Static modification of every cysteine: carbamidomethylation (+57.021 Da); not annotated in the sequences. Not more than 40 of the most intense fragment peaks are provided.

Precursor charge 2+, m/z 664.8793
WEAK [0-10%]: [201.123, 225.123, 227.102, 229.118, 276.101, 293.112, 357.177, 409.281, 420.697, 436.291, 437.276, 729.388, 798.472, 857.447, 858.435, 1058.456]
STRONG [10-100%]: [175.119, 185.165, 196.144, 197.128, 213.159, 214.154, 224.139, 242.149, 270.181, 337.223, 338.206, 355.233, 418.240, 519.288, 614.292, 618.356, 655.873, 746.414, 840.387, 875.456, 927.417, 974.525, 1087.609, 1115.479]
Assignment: QLLVEQVTGSVR
Reliability: 0.99
Modifications: none; Calculated monoisotopic mass: 1327.7460 Da; Precursor mass error: -1.4 ppm; Explained intensity: 60%; Bonds covered: 8 of 11; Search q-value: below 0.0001; Species: Ruegeria pomeroyi; Order not shown by the fragments: Q1-L2, G9-V11
What each peak is: y1 (175.119), internal VT (201.123), a2 (214.154), b2-18 (224.139), b2-17 (225.123), internal VE (229.118), b2 (242.149), b3-18 (337.223), b3-17 (338.206), b3 (355.233), internal VEQ (357.177), y4 (418.240), b4-18 (436.291), b4-17 (437.276), y5 (519.288), y6 (618.356), precursor-18^2 (655.873), y7-17 (729.388), y7 (746.414), y8-18 (857.447), y8-17 (858.435), y8 (875.456), y9 (974.525), y10 (1087.609)
Likely interfering peptide: VIGMSPEFYER, charge 2, m/z 664.32; its peaks: b2 (213.159), b3 (270.181), y4 (614.292), y6 (840.387), y7 (927.417), y8 (1058.456), y9 (1115.479)

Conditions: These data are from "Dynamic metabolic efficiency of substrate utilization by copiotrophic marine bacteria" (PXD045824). Species in the dataset: Alteromonas macleodii and Ruegeria pomeroyi DSS-3. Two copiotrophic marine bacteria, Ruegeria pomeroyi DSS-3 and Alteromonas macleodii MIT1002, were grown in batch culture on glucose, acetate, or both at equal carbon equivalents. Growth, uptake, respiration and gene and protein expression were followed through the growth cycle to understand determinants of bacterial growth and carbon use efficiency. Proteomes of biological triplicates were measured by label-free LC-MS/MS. The sample: strain: DSS-3; material: cells; medium: acetate. The proteins had been digested by trypsin. MS used: Orbitrap Fusion.